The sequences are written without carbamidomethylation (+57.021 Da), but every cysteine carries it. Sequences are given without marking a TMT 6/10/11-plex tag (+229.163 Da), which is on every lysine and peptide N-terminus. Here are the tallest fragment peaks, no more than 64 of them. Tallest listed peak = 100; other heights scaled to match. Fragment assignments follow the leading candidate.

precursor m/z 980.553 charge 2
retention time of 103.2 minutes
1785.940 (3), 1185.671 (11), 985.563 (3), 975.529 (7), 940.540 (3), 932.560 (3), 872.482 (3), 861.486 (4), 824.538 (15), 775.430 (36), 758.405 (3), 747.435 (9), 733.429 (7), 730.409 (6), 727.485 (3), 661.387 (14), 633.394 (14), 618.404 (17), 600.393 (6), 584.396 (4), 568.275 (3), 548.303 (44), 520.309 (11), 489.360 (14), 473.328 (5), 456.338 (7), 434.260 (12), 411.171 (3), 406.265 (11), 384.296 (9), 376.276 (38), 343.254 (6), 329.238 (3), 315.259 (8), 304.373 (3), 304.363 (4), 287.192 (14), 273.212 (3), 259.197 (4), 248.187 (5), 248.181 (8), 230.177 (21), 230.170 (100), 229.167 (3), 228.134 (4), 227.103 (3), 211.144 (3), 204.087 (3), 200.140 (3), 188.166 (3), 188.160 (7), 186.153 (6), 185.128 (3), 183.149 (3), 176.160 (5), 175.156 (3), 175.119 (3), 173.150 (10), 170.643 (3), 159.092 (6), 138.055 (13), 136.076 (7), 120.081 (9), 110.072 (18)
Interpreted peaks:
120.081 imm. F
183.149 internal-PL-28
200.140 internal-NL-28
211.144 internal-PL
228.134 internal-NL
230.170 tag ion
259.197 a1
287.192 b1
376.276 y1
406.265 a2
434.260 b2
489.360 y2
520.309 a3
548.303 b3
568.275 internal-PLNQD
600.393 y3-18
618.404 y3
633.394 a4
661.387 b4
733.429 y4
747.435 a5
758.405 b5-17
775.430 b5
861.486 y5
872.482 b6
975.529 y6
985.563 b7
1185.671 y8
Possible peptides:
- GFNLNPLNQDELK: confident
PTMs: only the fixed ones | Order taken from the database: none

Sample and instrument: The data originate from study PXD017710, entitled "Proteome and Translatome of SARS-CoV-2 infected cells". Origin (species): Homo sapiens. Conditions of this sample: run type: fraction series; material: cells; fraction: 5. Proteins were subjected to digestion with trypsin. Measured on Q Exactive HF (HCD).